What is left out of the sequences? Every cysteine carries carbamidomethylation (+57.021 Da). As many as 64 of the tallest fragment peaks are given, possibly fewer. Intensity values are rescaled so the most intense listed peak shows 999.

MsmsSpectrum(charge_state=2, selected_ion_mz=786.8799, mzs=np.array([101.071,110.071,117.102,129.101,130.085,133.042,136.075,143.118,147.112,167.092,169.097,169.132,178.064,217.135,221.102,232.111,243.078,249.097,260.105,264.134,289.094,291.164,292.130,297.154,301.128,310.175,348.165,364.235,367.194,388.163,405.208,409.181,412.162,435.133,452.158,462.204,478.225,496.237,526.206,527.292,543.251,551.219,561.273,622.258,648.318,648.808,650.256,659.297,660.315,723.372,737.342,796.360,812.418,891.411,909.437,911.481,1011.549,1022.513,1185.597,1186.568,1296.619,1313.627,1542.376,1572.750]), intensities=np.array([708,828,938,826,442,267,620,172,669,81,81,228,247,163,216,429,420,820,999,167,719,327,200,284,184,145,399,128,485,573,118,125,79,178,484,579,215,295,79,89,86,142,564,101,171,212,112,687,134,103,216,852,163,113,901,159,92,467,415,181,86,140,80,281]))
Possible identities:
  VCQYIIHYEGYK - 0.99
PTMs: only the fixed ones
Precursor error: +0.6 ppm
Cleavages seen: 11 of 11
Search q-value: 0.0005
Fragment matches: b(2) at 260.105; y(7) at 909.437; y(6) at 796.360; immonium H at 110.071; y(1)-H2O at 129.101; int CQ at 289.094; immonium Q at 101.071; y(5) at 659.297; y(1) at 147.112; immonium Y at 136.075; b(3) at 388.163; y(3) at 367.194; int CQY at 452.158; y(8) at 1022.513; y(1)-NH3 at 130.085; a(2) at 232.111; y(9) at 1185.597; y(4) at 496.237; p at 1572.750; immonium C(cam) at 133.042; y(11) 2+ at 737.342; y(4)-H2O at 478.225; y(10)-NH3 2+ at 648.808; int HY at 301.128; y(10)-H2O 2+ at 648.318; y(2) at 310.175; b(4) at 551.219; y(10) at 1313.627; int IIH at 364.235; int QYI at 405.208; int YIIH at 527.292; int IHYE at 543.251; y(10)-NH3 at 1296.619

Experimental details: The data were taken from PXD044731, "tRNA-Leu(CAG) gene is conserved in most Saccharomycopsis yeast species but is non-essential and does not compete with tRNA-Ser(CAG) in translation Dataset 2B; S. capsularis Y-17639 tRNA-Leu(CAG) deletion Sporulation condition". Sample source (organism): Saccharomycopsis capsularis. The enzyme used for digestion was trypsin. Instrument for these spectra: Q Exactive. The software merged each recognised isotope cluster into one peak at charge 1.